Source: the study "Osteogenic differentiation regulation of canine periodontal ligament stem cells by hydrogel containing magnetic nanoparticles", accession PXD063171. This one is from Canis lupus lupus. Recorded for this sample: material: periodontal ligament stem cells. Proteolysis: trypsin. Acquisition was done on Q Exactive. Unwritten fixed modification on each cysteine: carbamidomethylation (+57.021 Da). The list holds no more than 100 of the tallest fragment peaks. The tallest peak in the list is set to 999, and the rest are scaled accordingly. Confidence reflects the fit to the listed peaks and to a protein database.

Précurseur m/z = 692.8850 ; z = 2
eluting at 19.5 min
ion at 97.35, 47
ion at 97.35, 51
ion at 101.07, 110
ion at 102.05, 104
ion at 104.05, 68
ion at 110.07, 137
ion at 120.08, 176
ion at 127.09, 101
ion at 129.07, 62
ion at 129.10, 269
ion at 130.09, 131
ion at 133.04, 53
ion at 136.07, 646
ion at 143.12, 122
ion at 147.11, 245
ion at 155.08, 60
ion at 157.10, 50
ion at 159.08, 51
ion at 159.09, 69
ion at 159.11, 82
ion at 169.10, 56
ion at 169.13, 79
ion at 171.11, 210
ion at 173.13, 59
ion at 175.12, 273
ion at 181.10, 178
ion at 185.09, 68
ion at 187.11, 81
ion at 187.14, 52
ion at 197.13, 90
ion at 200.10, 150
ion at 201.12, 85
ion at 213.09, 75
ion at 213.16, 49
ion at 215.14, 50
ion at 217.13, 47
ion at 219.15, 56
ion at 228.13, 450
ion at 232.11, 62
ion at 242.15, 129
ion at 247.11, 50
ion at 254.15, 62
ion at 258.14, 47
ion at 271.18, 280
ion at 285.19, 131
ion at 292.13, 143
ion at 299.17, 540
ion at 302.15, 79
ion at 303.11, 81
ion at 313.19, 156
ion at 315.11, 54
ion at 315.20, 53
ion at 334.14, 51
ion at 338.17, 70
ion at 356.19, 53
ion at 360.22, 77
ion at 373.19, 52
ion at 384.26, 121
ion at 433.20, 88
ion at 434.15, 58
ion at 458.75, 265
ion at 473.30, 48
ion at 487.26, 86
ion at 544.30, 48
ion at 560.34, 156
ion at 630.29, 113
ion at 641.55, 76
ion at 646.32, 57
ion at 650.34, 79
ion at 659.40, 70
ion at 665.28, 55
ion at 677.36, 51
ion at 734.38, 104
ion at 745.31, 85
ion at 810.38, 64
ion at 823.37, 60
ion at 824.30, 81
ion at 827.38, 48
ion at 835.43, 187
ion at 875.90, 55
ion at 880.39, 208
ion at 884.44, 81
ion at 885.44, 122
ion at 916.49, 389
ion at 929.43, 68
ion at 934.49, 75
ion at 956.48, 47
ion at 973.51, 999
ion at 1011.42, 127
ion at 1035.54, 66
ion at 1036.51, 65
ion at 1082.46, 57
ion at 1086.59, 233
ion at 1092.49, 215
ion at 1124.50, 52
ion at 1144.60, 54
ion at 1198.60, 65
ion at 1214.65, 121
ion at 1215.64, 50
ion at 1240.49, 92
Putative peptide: VAGAIGPCVSLNVK
Match confidence: 99%
PTMs: only the fixed ones
Calculated monoisotopic mass: 1383.7544 Da
Error: +0.7 ppm
Explained intensity: 43%
Backbone bonds with an ion: 10 of 13
Neutral mass: 1383.755 Da
Order not shown by the fragments: V1-A2, P7-C8, N12-V13
Assignments: {"129.10": "y1-H2O", "130.09": "y1-NH3", "133.04": "imm(C(cam))", "143.12": "a2", "147.11": "y1", "171.11": "b2", "200.10": "internal-AGA", "228.13": "b3", "242.15": "internal-GAI", "271.18": "a4", "299.17": "b4", "313.19": "internal-AGAI", "315.11": "internal-GPC", "360.22": "y3", "458.75": "y8++", "473.30": "y4", "487.26": "y9++", "560.34": "y5", "659.40": "y6", "916.49": "y8", "956.48": "y9-NH3", "973.51": "y9", "1086.59": "y10", "1214.65": "y12"}